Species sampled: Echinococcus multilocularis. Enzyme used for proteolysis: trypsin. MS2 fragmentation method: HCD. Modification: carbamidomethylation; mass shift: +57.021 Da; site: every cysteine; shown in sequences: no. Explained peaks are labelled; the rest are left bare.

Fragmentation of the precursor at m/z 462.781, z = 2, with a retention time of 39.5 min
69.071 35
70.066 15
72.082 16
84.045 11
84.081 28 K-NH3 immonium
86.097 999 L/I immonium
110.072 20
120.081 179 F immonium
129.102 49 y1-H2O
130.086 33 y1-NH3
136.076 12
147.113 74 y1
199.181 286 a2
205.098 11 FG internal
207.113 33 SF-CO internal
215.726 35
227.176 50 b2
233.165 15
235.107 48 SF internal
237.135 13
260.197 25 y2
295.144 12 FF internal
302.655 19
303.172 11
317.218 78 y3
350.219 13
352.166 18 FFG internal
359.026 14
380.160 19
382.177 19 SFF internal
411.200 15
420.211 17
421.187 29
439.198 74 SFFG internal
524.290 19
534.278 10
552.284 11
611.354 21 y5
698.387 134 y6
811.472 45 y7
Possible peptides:
- ILSFFGIK	high
Monoisotopic mass: 923.5480 Da | Share of listed intensity explained: 86% | Cleavages seen: 6 of 7 | Taxon: Echinococcus multilocularis | Observed mass: 923.547 Da | Residues whose order the peaks leave open: none